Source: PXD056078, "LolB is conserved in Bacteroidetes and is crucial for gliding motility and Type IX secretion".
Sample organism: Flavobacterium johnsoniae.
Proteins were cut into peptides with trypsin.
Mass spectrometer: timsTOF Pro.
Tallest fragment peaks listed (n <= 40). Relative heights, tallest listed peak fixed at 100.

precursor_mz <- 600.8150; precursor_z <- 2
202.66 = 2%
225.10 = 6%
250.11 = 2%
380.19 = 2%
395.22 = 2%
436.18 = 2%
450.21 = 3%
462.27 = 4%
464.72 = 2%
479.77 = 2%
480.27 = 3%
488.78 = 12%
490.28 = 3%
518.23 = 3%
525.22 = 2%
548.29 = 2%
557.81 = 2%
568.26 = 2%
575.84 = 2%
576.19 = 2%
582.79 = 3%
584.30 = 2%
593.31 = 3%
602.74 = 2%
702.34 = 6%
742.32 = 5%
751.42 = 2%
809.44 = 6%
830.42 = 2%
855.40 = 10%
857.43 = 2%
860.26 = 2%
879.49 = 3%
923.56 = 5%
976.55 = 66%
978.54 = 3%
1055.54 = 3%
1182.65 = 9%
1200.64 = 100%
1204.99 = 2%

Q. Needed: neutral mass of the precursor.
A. (m/z − 1.00728) × 2 = 1199.615 Da.

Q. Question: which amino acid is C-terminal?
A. Lysine, i.e. K.

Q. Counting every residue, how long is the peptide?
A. Number of residues: 10.

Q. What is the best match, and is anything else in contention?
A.
1. SHPQYEIAKK | 90%

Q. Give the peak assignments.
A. {"b_2": 225.10, "b_4": 450.21, "y_8-H2O(2+)": 479.77, "y_8-NH3(2+)": 480.27, "y_8(2+)": 488.78, "internal-PQYE": 518.23, "y_9-H2O(2+)": 548.29, "b_6": 742.32, "y_6": 751.42, "b_7": 855.40, "y_7": 879.49, "y_8": 976.55, "prec": 1200.64}

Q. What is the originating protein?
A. O-succinylhomoserine sulfhydrylase (metZ, A0A1J7CB06), residues 291 to 300.

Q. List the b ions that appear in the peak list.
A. b2, b4, b6 and b7.

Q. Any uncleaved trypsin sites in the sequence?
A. 1: after K9.

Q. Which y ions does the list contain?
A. y6, y7 and y8.